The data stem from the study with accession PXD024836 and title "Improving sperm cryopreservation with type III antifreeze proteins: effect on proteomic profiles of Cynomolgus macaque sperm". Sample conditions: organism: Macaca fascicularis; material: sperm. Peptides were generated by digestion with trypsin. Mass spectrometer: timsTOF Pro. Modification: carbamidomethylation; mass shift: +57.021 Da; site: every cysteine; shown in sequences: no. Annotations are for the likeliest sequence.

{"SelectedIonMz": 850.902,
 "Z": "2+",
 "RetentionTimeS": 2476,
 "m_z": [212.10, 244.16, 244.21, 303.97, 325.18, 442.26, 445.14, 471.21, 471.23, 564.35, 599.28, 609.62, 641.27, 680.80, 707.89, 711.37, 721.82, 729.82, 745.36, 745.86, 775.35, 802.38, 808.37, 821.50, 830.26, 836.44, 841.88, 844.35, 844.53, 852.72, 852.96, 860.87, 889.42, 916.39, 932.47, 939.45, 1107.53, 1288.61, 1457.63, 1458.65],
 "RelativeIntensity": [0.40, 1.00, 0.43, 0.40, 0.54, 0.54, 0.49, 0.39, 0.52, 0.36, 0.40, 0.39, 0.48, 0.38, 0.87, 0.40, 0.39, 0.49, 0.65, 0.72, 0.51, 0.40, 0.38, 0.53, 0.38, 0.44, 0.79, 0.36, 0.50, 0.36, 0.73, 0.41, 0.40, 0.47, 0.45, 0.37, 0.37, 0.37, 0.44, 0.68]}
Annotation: 212.10 (b2); 244.16 (y2); 325.18 (b3); 745.36 (y13++); 745.86 (y13++ iso1); 802.38 (y14++); 841.88 (precursor-H2O++); 916.39 (b7); 932.47 (y9); 1457.63 (b13); 1458.65 (b13 iso1)
Hits:
1. PNIFCHFAQGIGDPK (prob. 0.75)